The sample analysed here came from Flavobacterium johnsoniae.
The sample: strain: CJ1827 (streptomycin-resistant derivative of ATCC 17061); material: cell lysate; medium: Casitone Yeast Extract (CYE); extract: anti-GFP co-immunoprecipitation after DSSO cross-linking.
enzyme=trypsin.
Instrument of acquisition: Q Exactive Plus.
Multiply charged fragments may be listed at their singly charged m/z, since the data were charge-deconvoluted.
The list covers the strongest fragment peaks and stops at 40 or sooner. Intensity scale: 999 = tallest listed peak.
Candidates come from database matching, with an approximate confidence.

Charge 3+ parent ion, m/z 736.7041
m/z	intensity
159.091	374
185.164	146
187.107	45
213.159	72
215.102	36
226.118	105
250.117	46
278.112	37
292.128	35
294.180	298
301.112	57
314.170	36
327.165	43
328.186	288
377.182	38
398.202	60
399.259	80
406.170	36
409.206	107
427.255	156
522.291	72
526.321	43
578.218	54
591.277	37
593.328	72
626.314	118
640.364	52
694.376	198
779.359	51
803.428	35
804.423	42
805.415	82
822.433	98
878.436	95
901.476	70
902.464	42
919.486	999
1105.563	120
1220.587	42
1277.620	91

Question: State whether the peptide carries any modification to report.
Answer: No, none.

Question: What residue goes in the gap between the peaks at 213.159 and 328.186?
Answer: That is a gap of 115.027, so it matches aspartate (D) (residue mass 115.027).

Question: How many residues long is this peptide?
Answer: Number of residues: 19.

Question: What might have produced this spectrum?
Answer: {"VLDVVNYQGDWPQTAIDFK": "99%"}

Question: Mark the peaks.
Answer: imm. W 159.091; a2+ 185.164; internal-DV-CO 187.107; b2+ 213.159; internal-DV 215.102; internal-PQ 226.118; internal-NY-CO 250.117; internal-NY 278.112; internal-YQ 292.128; y2+ 294.180; internal-QGD 301.112; internal-DVV 314.170; internal-PQT 327.165; b3+ 328.186; internal-VNY 377.182; internal-PQTA 398.202; a4+ 399.259; internal-NYQ 406.170; y3+ 409.206; b4+ 427.255; y4+ 522.291; b5+ 526.321; y5+ 593.328; internal-PQTAID 626.314; b6+ 640.364; y6+ 694.376; b7+ 803.428; y7-H2O+ 804.423; y7+ 822.433; y8-H2O+ 901.476; y8-NH3+ 902.464; y8+ 919.486; y9+ 1105.563; y10+ 1220.587; y11+ 1277.620